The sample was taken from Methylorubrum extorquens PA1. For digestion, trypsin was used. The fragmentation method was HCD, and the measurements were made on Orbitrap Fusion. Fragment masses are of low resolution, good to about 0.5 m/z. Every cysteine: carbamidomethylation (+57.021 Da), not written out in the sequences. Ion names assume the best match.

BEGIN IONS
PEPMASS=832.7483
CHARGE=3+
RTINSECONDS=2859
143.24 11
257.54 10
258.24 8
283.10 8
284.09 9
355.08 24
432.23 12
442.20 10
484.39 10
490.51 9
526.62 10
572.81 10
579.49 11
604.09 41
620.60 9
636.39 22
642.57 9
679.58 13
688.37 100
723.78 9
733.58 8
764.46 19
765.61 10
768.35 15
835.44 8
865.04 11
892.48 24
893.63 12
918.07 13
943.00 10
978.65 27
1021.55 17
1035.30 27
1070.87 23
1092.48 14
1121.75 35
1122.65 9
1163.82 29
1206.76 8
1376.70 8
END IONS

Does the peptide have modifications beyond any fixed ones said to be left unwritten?
None.

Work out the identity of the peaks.
y4 at 432.23; y5 at 579.49; y6 at 636.39; y7 at 764.46; y8 at 835.44; y9 at 892.48; y10 at 1021.55; y11 at 1092.48; y14^2+ at 688.37; y15^2+ at 723.78; y19^2+ at 865.04; y20^2+ at 943.00; y21^2+ at 978.65; y22^2+ at 1035.30; y23^2+ at 1070.87; y25^2+ at 1163.82; b8 at 768.35; b11^2+ at 490.51; b13 at 1121.75; y14-H2O^2+ at 679.58; a2 at 143.24; y7 isotope at 765.61; y9 isotope at 893.63; b13 isotope at 1122.65

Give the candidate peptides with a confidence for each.
AVGEALARPGGAAPGEAEGAQGFDAAR
ID confidence: very high

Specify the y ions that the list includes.
y4, y5, y6, y7, y8, y9, y10, y11, y14, y15, y19, y20, y21, y22, y23 and y25.

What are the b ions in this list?
b8, b11 and b13.